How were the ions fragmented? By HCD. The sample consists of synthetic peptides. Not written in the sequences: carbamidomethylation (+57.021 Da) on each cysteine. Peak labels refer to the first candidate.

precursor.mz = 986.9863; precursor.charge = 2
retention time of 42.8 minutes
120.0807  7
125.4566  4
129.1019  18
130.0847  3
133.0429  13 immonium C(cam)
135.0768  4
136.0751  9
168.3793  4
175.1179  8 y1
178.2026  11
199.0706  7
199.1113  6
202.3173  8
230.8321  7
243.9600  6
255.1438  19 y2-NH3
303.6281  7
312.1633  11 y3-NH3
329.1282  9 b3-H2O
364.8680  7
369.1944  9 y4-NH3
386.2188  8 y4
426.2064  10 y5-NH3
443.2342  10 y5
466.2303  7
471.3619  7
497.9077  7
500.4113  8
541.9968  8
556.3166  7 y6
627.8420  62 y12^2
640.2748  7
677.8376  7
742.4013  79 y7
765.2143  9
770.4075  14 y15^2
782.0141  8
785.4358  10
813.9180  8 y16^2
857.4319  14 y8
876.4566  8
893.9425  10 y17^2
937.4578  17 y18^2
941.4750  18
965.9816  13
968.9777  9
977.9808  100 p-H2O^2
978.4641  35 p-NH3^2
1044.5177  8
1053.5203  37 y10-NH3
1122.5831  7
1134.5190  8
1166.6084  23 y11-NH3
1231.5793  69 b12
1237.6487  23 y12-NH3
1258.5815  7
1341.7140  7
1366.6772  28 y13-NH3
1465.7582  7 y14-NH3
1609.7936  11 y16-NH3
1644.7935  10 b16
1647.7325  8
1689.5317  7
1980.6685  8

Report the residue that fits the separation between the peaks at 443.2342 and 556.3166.
The match is leucine or isoleucine (L/I): gap 113.0824, residue mass 113.0841.

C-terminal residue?
R (arginine).

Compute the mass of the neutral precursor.
In daltons, 1971.958, from (m/z − 1.00728) × 2.

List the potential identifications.
VSCSGVEALGRDWLGGGPR
Estimated probability: 99%